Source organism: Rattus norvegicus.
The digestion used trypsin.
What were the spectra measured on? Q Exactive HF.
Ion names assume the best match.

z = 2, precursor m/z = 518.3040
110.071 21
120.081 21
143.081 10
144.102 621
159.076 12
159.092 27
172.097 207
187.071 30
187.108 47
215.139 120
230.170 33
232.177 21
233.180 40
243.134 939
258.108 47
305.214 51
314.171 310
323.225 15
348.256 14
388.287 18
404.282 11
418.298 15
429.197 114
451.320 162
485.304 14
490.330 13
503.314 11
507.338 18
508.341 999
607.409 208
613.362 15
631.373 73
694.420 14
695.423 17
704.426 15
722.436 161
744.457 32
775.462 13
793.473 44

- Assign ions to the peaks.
  451.320 y1; 508.341 y2; 793.473 y5; 243.134 b2; 490.330 y2-H2O; 775.462 y5-H2O; 215.139 a2; 305.214 intact tag

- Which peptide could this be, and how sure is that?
  [+42.0106]-LSDLGGK[+304.2071] 0.90

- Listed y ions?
  y1, y2 and y5.

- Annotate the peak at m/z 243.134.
  m/z 243.134, ion b2, the first 2 residues (LS), charge 1+.

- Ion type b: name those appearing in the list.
  b2.

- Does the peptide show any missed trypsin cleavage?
  No.